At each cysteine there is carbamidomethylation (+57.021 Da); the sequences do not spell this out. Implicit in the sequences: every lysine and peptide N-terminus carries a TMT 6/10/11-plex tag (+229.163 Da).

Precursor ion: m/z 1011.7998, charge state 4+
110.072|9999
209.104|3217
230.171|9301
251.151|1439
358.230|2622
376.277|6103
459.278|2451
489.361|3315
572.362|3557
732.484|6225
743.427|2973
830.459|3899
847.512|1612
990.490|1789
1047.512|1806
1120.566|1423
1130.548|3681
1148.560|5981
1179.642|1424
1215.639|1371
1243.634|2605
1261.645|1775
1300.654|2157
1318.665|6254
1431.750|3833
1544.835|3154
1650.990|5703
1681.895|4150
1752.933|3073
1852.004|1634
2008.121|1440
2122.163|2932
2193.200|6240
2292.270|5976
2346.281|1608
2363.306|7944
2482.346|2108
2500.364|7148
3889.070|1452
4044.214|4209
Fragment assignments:
ion	m/z
H immonium	110.072
internal HA	209.104
intact tag	230.171
internal IH	251.151
b1	358.230
y1	376.277
b2	459.278
y2	489.361
b3	572.362
y5	732.484
b5	743.427
b6	830.459
y6	847.512
b7	990.490
b8	1047.512
a9	1120.566
b9-18	1130.548
b9	1148.560
b10-18	1243.634
b10	1261.645
b11-18	1300.654
b11	1318.665
b12	1431.750
b13	1544.835
y11	1650.990
b14	1681.895
b15	1752.933
b16	1852.004
y14	2008.121
y15	2122.163
y16	2193.200
y17	2292.270
y18-17	2346.281
y18	2363.306
y19-18	2482.346
y19	2500.364
parent	4044.214
Best match: QTIGNSCGTIGLIHAVANNQDKLGFEDGSVLK
Confidence in the match: 99%
Next best: none close
Mods: only the fixed ones | Formula: C167[13C]12H294N45[15N]3O55S | Theoretical neutral mass: 4043.1718 Da | Mass error: -0.4 ppm | Matched intensity: 97% | Bonds covered: 22 of 31 | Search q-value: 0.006 | Order not shown by the fragments: G4-N5, N19-D21, K22-E26, G28-V30

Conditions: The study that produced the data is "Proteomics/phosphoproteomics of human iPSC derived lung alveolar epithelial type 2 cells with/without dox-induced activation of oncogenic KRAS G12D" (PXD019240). The biological source of the sample is Homo sapiens. Sample conditions: strain: iPSC line with NKX2-1 GFP and SFTPC tdTomato reporters; material: iPSC-derived alveolar epithelial type 2 cells; genotype: doxycycline-inducible KRAS G12D in AAVS1; extract: whole proteome; tmt mix: doxycycline vs vehicle. The peptides come from proteins digested with trypsin. The experiment used Q Exactive HF-X as its mass spectrometer. Multiply charged fragments may be listed at their singly charged m/z, since the data were charge-deconvoluted.